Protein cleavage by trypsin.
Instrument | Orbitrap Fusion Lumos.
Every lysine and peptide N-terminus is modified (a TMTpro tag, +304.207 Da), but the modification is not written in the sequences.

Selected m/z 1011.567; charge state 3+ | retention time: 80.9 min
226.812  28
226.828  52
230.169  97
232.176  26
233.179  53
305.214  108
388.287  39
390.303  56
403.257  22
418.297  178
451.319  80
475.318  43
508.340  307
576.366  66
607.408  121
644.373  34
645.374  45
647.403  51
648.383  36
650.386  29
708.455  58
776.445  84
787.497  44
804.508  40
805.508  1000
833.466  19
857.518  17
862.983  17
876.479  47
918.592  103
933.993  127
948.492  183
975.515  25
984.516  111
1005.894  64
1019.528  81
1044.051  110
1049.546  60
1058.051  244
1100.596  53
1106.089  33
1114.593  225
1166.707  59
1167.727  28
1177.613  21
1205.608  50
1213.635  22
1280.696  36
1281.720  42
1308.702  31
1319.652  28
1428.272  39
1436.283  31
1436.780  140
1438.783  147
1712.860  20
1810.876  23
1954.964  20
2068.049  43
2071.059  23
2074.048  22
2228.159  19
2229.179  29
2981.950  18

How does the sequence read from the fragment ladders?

Taking the precursor at m/z 1011.567 with its charge of 3+, we get a neutral mass of 3031.679 Da.

We read the y series from the C-terminus, starting from water plus a proton (19.018):
y1 451.319: +432.301 = K(+304.21)
y2 508.340: +57.021 = G
y3 607.408: +99.068 = V
y4 708.455: +101.047 = T
y5 805.508: +97.053 = P
y6 918.592: +113.084 = L/I
y8 1166.707: +248.115 = possibly F + T
Step from the final y ion to the whole peptide (MH+): 1865.98 = residues left unassigned

b ions read from the N-terminal end; the starting point is a proton (1.007):
b1 418.297: +417.290 = L/I with the terminal +304.21
b2 475.318: +57.021 = G
b3 576.366: +101.048 = T
b4 647.403: +71.037 = A
b5 776.445: +129.042 = E
b6 833.466: +57.021 = G
b7 948.492: +115.026 = D
b8 1019.528: +71.036 = A
b9 1205.608: +186.080 = W
b10 1319.652: +114.044 = N

Given the precursor mass, the b ion at 1319.652 and the y ion at 1166.707 break bonds that are 547.33 apart: possibly D + K(+304.21)

Partial sequence: LGTAEGDAWN[547.33 Da][248.115 Da]LPTVGK. I and L are not distinguished.

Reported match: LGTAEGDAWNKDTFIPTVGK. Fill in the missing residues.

547.33 Da is K(+304.21)D, whose residues add up to 547.329.
248.115 Da is TF, whose residues add up to 248.116.
Whole peptide: calculated 3031.680 Da, measured 3031.679.

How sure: very high, 99%
Fragment ions:
mz,ion
305.21,whole tag
390.30,a1
403.26,y5 2+
418.30,b1
451.32,y1
475.32,b2
508.34,y2
576.37,b3
607.41,y3
647.40,b4
708.46,y4
776.45,b5
787.50,y5-H2O
805.51,y5
833.47,b6
857.52,y10 2+
876.48,b11 2+
918.59,y6
933.99,b12 2+
948.49,b7
975.52,b13-H2O 2+
984.52,b13 2+
1005.89,precursor-NH3 3+
1019.53,b8
1049.55,b14-NH3 2+
1058.05,b14 2+
1106.09,b15-NH3 2+
1114.59,b15 2+
1166.71,y8
1177.61,a9
1205.61,b9
1213.64,b17 2+
1319.65,b10
2228.16,b15
2229.18,b15 iso1